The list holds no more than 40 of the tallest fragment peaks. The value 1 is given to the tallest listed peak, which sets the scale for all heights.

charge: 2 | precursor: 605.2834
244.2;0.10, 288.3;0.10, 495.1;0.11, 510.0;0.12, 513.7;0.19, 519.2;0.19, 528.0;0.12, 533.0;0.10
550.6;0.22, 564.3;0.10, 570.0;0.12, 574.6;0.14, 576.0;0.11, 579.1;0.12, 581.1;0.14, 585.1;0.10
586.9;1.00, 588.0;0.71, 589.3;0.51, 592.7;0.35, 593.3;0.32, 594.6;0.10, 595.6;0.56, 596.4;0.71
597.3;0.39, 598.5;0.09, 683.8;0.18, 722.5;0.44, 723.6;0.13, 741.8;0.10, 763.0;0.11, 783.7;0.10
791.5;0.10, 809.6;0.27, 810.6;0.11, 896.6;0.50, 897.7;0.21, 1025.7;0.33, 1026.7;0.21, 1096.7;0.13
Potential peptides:
#1 LAESSGDSGSTAK: 0.99
Mods: none | Precursor error: +0.1 ppm | Share of listed intensity explained: 36% | Measured neutral mass: 1208.552 Da
Peak assignments:
y11++	513.7
y6	550.6
prec-H2O++	596.4
y8	722.5
y8 iso1	723.6
y9-H2O	791.5
y9	809.6
y9 iso1	810.6
y10	896.6
y10 iso1	897.7
y11	1025.7
y11 iso1	1026.7
y12	1096.7

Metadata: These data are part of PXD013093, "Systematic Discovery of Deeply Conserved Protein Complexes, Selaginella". Species sampled: Selaginella moellendorffii. The sample: run type: fraction series; material: green tissue; extract: native protein extract, size exclusion chromatography; fraction: SEC fraction 23. Enzyme: trypsin. The mass spectrometer used for acquisition was Orbitrap Fusion Lumos. Expect fragment mass errors of up to 0.5 m/z.